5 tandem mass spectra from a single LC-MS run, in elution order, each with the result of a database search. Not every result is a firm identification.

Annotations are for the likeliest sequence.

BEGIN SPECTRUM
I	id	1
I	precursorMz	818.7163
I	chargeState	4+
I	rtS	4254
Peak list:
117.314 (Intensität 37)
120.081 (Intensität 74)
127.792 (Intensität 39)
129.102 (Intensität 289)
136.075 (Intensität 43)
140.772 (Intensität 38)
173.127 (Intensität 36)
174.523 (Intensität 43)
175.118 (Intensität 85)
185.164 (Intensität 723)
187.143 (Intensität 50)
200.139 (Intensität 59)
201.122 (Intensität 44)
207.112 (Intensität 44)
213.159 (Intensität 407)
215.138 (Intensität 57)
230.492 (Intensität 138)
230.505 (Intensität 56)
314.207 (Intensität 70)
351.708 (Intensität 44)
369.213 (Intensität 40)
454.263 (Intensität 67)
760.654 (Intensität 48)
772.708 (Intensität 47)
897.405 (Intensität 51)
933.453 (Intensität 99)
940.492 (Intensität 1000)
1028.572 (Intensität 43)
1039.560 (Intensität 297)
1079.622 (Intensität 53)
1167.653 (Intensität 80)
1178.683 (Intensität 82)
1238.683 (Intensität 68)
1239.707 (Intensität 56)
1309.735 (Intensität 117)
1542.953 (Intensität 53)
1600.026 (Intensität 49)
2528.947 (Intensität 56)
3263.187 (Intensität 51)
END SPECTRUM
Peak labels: y1 +R at 175.118, y9 at 940.492, y10 +V at 1039.560, y11 +K at 1167.653, y12 +A at 1238.683, y13 +A at 1309.735, b2 +VL at 213.159, b3 +T at 314.207, b12 at 1178.683, b5-H2O at 454.263, a2 at 185.164, internal-SI-CO at 173.127, internal-LT-CO at 187.143, internal-AK at 200.139, internal-SI at 201.122, internal-LT at 215.138, internal-GTPL at 369.213
Proposed peptide: VLTGTPLRPGVSIVSGNTVLAAKVPGNQAAVQR picked at isotope +1 [moderate]; or VLTGTPLRPGVSIVSGN[Deamidated]TVLAAKVPGNQAAVQR [very weak]
Source protein: Chromodomain-helicase-DNA-binding protein 8 (CHD8, Q9HCK8); Observed mass: 3270.836 Da (M+1 peak)

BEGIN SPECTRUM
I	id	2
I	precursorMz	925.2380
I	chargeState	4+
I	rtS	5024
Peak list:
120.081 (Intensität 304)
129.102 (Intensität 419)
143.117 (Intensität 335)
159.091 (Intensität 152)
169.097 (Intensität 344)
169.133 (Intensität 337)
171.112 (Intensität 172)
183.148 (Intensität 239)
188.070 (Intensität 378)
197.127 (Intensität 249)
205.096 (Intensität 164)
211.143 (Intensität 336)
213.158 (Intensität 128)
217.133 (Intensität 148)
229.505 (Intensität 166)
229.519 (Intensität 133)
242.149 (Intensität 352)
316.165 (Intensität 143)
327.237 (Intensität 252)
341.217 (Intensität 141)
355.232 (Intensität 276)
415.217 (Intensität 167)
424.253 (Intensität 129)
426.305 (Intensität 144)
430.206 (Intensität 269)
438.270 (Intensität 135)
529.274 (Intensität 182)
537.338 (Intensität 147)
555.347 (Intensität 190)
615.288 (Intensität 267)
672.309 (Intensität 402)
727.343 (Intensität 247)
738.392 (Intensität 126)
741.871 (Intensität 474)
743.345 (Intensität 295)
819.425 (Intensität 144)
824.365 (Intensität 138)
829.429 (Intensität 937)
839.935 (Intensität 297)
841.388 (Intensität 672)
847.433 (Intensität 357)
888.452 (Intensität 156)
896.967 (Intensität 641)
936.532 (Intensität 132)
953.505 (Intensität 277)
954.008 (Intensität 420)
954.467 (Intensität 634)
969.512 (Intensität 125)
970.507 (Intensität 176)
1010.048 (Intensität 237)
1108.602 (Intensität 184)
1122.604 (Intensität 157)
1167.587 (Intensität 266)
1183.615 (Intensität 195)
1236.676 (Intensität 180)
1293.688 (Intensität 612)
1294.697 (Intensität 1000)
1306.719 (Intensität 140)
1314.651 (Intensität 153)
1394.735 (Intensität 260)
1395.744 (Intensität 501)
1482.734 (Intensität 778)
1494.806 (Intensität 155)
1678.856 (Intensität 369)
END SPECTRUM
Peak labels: y8 at 727.343, y9 +N at 841.388, y10 +I at 954.467, y12 +NV at 1167.587, y13 +F at 1314.651, y15 +PA at 1482.734, y15 2+ at 741.871, y17 +PV at 1678.856, y17 2+ at 839.935, b8 at 936.532, b10 +AD at 1122.604, b12 +LA at 1306.719, b16 2+ at 847.433, b17 2+ +V at 896.967, b18 2+ +I at 953.505, b19 2+ +L at 1010.048, y9-NH3 at 824.365, b17-NH3 2+ at 888.452, a2 at 129.102, internal-LAG at 242.149, internal-PAF at 316.165, internal-PAFN at 430.206, internal-PAFNV at 529.274, Imm-F at 120.081, b18 2+ isotope at 954.008
Proposed peptide: GVPLYRHIADLAGNSEVILPVPAFNVINGGSHAGNK picked at isotope +1 [strong]
Explained intensity: 44%; Source protein: Alpha-enolase (ENO1, P06733); Observed mass: 3696.923 Da (M+1 peak)

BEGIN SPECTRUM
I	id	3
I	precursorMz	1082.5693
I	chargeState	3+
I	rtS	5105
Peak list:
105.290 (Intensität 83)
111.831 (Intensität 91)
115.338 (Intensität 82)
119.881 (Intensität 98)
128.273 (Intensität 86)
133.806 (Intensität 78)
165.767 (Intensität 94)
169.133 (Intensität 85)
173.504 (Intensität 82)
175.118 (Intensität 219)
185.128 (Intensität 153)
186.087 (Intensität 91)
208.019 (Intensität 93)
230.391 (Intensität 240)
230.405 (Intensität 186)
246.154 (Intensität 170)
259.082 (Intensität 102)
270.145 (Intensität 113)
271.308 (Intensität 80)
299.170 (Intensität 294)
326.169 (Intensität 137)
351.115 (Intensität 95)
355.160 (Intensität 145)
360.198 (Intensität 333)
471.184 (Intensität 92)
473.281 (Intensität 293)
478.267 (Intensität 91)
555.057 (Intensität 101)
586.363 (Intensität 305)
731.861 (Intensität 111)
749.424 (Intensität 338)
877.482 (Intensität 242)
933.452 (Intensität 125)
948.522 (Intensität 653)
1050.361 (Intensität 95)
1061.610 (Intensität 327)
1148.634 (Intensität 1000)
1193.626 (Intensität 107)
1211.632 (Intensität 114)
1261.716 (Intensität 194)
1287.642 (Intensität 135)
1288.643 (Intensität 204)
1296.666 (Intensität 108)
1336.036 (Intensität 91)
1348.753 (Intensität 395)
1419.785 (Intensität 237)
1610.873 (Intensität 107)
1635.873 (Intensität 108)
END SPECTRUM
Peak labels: y1 +R at 175.118, y2 +A at 246.154, y3 +N at 360.198, y4 +I at 473.281, y5 +L at 586.363, y6 +Y at 749.424, y7 +Q at 877.482, y8 +A at 948.522, y9 +L at 1061.610, y10 +S at 1148.634, y11 +I at 1261.716, y12 +S at 1348.753, y13 +A at 1419.785, b2 +IA at 185.128, b3 +N at 299.170, b13 at 1296.666, b5-NH3 at 478.267, internal-AN at 186.087, internal-PVE at 326.169
Proposed peptide: IANPVEGSSGR[Deamidated]QVTITGSAASISLAQYLINAR [strong]; or IANPVEGSSGRQVTITGSAASISLAQYLINAR picked at isotope +1 [very weak]
Explained intensity: 63%; Source protein: Poly(rC)-binding protein 1 (PCBP1, Q15365); Observed mass: 3244.686 Da

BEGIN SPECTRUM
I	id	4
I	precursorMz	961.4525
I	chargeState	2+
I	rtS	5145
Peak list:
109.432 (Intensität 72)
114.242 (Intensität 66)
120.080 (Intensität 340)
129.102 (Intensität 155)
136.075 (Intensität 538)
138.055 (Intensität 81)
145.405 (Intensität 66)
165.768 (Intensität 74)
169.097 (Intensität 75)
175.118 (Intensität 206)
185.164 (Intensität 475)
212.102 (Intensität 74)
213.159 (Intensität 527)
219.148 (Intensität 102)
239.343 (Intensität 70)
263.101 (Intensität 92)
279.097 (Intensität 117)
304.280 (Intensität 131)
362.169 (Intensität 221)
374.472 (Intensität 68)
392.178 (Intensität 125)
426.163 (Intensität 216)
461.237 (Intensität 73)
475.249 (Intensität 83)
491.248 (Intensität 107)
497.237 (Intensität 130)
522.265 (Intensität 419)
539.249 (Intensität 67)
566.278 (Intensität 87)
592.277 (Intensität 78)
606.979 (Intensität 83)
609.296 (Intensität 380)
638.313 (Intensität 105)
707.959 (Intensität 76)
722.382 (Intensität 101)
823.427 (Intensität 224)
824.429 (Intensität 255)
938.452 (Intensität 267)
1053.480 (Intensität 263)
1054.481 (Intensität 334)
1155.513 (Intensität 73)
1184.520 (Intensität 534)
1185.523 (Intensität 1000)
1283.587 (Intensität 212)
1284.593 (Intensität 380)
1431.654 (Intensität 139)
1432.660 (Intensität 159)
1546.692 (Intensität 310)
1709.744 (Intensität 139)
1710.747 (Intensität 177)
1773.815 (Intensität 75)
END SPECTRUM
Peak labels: nothing assigned
Proposed peptide: unknown
Observed mass: 1920.890 Da

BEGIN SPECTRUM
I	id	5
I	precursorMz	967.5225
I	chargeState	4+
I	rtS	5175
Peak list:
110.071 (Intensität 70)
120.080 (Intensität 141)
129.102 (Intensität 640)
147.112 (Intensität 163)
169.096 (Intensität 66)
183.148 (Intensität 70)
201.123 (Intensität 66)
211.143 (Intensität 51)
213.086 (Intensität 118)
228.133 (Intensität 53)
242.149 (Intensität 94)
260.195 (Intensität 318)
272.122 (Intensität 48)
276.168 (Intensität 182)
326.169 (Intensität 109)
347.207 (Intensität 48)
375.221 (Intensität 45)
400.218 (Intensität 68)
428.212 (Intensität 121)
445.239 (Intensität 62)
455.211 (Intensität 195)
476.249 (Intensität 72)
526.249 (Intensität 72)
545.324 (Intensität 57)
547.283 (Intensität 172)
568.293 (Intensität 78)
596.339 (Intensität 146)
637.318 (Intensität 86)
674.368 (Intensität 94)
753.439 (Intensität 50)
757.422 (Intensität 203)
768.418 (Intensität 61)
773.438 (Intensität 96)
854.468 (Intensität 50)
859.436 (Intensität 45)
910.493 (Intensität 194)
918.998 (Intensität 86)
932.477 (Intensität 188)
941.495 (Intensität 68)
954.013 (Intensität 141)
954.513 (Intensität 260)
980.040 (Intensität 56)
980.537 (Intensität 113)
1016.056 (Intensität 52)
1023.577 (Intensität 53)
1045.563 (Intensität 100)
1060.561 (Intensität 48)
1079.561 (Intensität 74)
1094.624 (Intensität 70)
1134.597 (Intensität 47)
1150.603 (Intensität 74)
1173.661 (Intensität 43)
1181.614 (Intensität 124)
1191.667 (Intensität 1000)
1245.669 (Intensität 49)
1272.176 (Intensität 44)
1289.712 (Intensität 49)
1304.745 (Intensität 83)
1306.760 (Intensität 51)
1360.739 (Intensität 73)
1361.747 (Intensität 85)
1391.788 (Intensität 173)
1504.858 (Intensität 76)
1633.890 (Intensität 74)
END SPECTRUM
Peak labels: y1 +K at 147.112, y2 +I at 260.195, y3 +D at 375.221, y5 +GL at 545.324, y6 +E at 674.368, y7 +V at 773.438, y8 +H at 910.493, y9 +I at 1023.577, y10 +A at 1094.624, y11 +P at 1191.667, y11 2+ at 596.339, y12 +L at 1304.745, y13 +S at 1391.788, y14 +L at 1504.858, y15 +E at 1633.890, y18 2+ +PDL at 980.040, b2 +FK at 276.168, b3 +A at 347.207, b4 +E at 476.249, b5 +A at 547.283, b7 +PL at 757.422, b8 +P at 854.468, b9 +S at 941.495, b17 2+ at 918.998, b18 2+ +A at 954.513, b20 2+ +PD at 1060.561, b22 2+ +LE at 1181.614, y1-H2O at 129.102, y11-H2O at 1173.661, internal-AP at 169.096, internal-PL-CO at 183.148, internal-LS at 201.123, internal-PL at 211.143, internal-PD at 213.086, internal-AEA at 272.122, internal-PDL at 326.169, internal-KAEA at 400.218, internal-PDLE at 455.211, internal-PDLEL at 568.293, Imm-H at 110.071, Imm-F at 120.080, y18 2+ isotope at 980.537
Proposed peptide: FKAEAPLPSPKLEGELQ[Deamidated]APDLELSLPAIHVEGLDIK picked at isotope +1 [weak]; or FKAEAPLPSPKLEGELQAPDLELSLPAIHVEGLDIK picked at isotope +2 [very weak]
Source protein: Neuroblast differentiation-associated protein AHNAK (AHNAK, Q09666); Observed mass: 3866.061 Da (M+1 peak)

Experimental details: Sample species: Homo sapiens. Recorded for this sample: strain: HEK293T; material: cells, streptavidin pull-down of biotinylated proteins; treatment: biotin; dose: 500 µM biotin; time: 0.5 h biotin labelling; medium: DMEM with 10% fetal bovine serum. Digest: trypsin. MS2 spectra: HCD, acquired on LTQ Orbitrap Velos.